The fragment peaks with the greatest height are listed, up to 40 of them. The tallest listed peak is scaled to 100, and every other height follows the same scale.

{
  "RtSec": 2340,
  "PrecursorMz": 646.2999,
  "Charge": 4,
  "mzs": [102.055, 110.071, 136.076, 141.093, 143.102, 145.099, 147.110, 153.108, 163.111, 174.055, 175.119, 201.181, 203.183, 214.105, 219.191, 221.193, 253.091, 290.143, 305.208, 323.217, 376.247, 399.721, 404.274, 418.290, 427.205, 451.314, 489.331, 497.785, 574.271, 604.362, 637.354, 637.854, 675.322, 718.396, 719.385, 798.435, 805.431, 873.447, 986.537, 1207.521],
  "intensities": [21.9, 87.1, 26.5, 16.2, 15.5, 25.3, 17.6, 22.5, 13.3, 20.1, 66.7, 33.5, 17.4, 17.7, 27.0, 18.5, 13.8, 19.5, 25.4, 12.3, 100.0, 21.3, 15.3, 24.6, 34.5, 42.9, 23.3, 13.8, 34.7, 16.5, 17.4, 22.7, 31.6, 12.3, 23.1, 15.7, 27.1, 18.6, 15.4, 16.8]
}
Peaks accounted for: {"102.06": "E immonium", "110.07": "H immonium", "136.08": "Y immonium", "175.12": "y1", "214.11": "y3^2", "253.09": "internal DH", "290.14": "y2", "376.25": "b1", "427.21": "y3", "489.33": "b2", "574.27": "y4", "675.32": "y5", "718.40": "b4", "1207.52": "y9"}
Putative peptide: (itraq8)-AINDLEDHYGQEW(diox)TFHDR
Probability: 85%
Other contenders: anything else (15%)
Modified residues: an iTRAQ 8-plex tag on the N-terminus and dioxidation on W13 | Molecular formula: C106[13C]7H160N31[15N]O38 | Theoretical neutral mass: 2581.1776 Da | Mass error: -2.8 ppm | Intensity explained: 48% | Backbone bonds with an ion: 9 of 17 | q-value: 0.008 | Precursor neutral mass: 2581.170 Da

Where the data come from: In terms of species, the sample is from Penaeus vannamei. Sample details: material: hepatopancreas; treatment: white spot syndrome virus infection; time: 12 h post infection. The proteins had been digested by trypsin. The mass spectrometer used for acquisition was Q Exactive HF.